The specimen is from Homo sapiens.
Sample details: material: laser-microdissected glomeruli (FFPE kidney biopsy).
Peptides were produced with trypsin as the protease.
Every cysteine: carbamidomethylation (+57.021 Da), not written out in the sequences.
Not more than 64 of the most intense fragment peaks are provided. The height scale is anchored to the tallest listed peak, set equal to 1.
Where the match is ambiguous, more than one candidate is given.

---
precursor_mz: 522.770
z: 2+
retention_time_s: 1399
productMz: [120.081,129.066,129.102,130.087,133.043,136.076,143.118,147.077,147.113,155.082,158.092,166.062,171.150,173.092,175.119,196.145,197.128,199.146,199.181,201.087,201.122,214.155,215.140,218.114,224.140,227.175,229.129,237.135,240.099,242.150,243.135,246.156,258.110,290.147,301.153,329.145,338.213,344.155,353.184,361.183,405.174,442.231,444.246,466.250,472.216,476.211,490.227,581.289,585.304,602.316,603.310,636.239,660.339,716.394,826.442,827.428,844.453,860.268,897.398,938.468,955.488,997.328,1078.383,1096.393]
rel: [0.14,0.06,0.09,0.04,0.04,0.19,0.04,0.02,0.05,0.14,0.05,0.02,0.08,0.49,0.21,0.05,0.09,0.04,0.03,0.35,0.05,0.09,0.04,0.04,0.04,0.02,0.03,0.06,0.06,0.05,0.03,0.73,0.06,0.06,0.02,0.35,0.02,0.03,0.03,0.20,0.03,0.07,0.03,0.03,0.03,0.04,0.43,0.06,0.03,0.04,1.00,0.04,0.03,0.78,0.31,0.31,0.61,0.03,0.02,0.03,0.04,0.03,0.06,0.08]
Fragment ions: 158.09 -> y1-NH3, 173.09 -> a2, 175.12 -> y1, 199.18 -> internal LL-CO, 201.09 -> b2, 214.16 -> internal QL-CO, 215.14 -> internal LQ[Deamidated]-CO, 227.18 -> internal LL, 229.13 -> y2-NH3, 240.10 -> internal EQ-H2O, 242.15 -> internal QL, 243.14 -> internal LQ[Deamidated], 246.16 -> y2, 258.11 -> internal EQ, 301.15 -> a3, 329.15 -> b3, 344.16 -> y3-NH3, 361.18 -> y3, 442.23 -> b4, 472.22 -> y4-H2O, 490.23 -> y4, 585.30 -> y5-H2O, 603.31 -> y5, 716.39 -> y6, 826.44 -> y7-H2O, 827.43 -> y7-NH3, 844.45 -> y7, 955.49 -> y8-H2O
Shortlist:
1. AEQLLQ[Deamidated]DAR: secure
Elemental formula: C43H73N13O17
Theoretical neutral mass: 1043.5247 Da
Explained intensity: 77%
Cleavages seen: 7 of 8
From protein: Laminin subunit beta-2 (LAMB2, P55268)
Location: 1583-1591
Species: Homo sapiens
Order taken from the database: A1-E2